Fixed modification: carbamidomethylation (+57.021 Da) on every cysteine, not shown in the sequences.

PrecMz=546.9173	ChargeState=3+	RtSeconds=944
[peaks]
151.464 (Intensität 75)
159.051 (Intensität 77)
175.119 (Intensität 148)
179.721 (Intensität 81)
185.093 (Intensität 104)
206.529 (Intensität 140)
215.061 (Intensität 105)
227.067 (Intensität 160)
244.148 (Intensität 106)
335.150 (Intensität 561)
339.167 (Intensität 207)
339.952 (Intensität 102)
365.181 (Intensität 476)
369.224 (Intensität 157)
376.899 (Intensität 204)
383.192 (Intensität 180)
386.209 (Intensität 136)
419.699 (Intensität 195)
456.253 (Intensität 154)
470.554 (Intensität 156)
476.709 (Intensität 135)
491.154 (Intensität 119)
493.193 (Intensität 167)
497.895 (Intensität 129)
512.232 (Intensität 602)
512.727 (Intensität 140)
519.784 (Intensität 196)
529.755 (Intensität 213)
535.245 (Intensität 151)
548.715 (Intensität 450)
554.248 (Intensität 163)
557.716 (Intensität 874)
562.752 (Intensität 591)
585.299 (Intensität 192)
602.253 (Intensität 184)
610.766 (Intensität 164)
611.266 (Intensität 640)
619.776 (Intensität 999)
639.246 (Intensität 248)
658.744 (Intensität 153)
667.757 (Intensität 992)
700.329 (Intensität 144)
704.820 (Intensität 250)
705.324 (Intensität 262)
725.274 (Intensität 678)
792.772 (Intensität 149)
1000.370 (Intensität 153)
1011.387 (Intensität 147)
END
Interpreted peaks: 175.119 -> y1; 369.224 -> y3; 383.192 -> b3-H2O; 456.253 -> y4; 476.709 -> y8 2+; 512.232 -> y9 2+; 562.752 -> y10 2+; 585.299 -> y5; 610.766 -> y11-H2O 2+; 611.266 -> y11-NH3 2+; 619.776 -> y11 2+; 700.329 -> y6
Candidates:
  (ac)-ETKNTADHDESPPR - 98%
Modifications: acetylation on the N-terminus | Formula: C66H103N21O28 | Calculated monoisotopic mass: 1637.7281 Da | Precursor error: +1.2 ppm | Intensity explained: 32% | Bonds covered: 9 of 13 | Organism: Homo sapiens | Precursor neutral mass: 1637.730 Da | Order not shown by the fragments: E1-K3, D7-H8

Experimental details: Sample species: Homo sapiens. Sample conditions: run type: fraction series; strain: Jurkat; material: cell lysate; extract: ubiquitinated peptides (COFRADIC enrichment); method: Q Exactive. The proteins were cleaved with trypsin. Fragmented by HCD.